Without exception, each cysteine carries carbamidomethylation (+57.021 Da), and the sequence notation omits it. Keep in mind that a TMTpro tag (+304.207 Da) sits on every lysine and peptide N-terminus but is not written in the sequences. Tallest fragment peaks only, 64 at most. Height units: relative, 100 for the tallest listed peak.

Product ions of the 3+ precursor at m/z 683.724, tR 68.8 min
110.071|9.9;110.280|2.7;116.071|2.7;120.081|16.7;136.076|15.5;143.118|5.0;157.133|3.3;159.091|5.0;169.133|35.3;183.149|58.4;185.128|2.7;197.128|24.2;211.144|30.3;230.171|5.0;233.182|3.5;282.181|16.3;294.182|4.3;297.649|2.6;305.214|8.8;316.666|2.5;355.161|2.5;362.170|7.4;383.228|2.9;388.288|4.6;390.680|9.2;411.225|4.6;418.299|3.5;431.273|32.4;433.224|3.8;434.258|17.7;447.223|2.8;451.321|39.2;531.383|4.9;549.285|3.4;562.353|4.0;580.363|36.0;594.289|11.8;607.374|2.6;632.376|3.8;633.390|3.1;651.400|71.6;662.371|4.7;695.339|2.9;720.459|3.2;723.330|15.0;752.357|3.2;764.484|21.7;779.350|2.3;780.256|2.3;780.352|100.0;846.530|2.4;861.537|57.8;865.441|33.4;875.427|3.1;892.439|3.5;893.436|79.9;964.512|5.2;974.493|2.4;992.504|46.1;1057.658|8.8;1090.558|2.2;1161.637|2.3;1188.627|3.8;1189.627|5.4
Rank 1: ECEGIVPVPLAEK
P(correct): 99%
Other contenders: none
Mods: only the fixed ones | Chemical formula: C79[13C]14H155N17[15N]4O27S | Monoisotopic mass: 2048.1473 Da | Source protein: Small ribosomal subunit protein bS6m (MRPS6, P82932) | Location: 104-116 | Stretches of unproven order: P7-V8
Fragment annotation: [(451.321, "y1"), (580.363, "y2"), (651.400, "y3"), (764.484, "y4"), (861.537, "y5"), (431.273, "y5++"), (1057.658, "y7"), (434.258, "b1"), (594.289, "b2"), (723.330, "b3"), (780.352, "b4"), (893.436, "b5"), (992.504, "b6"), (1188.627, "b8"), (562.353, "y2-H2O"), (633.390, "y3-H2O"), (875.427, "b5-H2O"), (974.493, "b6-H2O"), (695.339, "a3"), (752.357, "a4"), (865.441, "a5"), (964.512, "a6"), (157.133, "int LA-CO"), (169.133, "int VP-CO"), (183.149, "int PL-CO"), (185.128, "int LA"), (197.128, "int VP"), (211.144, "int PL"), (282.181, "int PLA"), (294.182, "int PVP"), (411.225, "int PLAE"), (305.214, "intact tag"), (1189.627, "b8 isotope")]

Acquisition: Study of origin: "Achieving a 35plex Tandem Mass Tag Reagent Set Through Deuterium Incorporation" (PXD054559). The origin of the sample is Homo sapiens. Sample details: material: cells. The protease here was trypsin. Method used for fragmentation: HCD.